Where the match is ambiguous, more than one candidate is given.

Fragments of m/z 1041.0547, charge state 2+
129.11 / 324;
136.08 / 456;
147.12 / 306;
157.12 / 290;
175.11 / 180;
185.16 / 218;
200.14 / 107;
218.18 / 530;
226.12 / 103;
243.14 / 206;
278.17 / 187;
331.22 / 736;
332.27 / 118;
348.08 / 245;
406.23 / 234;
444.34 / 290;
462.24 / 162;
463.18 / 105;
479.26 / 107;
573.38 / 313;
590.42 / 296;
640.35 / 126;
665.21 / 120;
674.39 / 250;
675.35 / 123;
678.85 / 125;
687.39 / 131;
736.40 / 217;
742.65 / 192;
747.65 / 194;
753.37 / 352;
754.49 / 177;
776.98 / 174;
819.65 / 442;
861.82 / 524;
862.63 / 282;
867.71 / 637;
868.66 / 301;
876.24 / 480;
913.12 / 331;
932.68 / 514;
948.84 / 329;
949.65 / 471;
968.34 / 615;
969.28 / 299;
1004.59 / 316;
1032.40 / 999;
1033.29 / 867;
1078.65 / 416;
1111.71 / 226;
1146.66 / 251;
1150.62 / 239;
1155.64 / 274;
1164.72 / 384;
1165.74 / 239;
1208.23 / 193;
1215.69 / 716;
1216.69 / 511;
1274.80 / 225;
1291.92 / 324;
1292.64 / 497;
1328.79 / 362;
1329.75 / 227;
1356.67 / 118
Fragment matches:
147.12  y1 +K
218.18  y2 +A
331.22  y3 +L
444.34  y4 +I
573.38  y5 +E
674.39  y6 +T
1078.65  y9 +FKE
1215.69  y10 +H
1328.79  y11 +I
665.21  y11²⁺
867.71  y14²⁺ +NQY
185.16  b2 +AL
348.08  b3 +Y
462.24  b4 +N
590.42  b5 +Q
753.37  b6 +Y
1150.62  b9 +IHF
819.65  b13²⁺
932.68  b15²⁺ +IL
129.11  y1-H2O
200.14  y2-H2O
736.40  b6-NH3
157.12  a2
1032.40  precursor-H2O²⁺
136.08  Imm-Y
675.35  y6 M+1
754.49  b6 M+1
1216.69  y10 M+1
1329.75  y11 M+1
Call: ALYNQYIHFKETEILAK (prob. 99%)
Modified residues: none; Elemental formula: C98H149N23O27; Theoretical neutral mass: 2080.0993 Da; Error: -2.2 ppm; Share of listed intensity explained: 52%; Cleavages seen: 14 of 16; From protein: Microtubule-actin cross-linking factor 1, isoforms 1/2/3/4 (Macf1, Q9QXZ0); Location: 351-367; Organism: Mus musculus; Neutral mass: 2080.095 Da

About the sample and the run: Species sampled: Mus musculus. Conditions of this sample: strain: TX1072 female embryonic stem cell line or derived clone; material: embryonic stem cell nuclear extract; extract: anti-FLAG immunoprecipitation, on-bead digest. Peptides were generated by digestion with trypsin. Instrument and fragmentation method: Orbitrap Fusion, HCD. Fragments were measured at unit resolution, so match them within 0.5 m/z.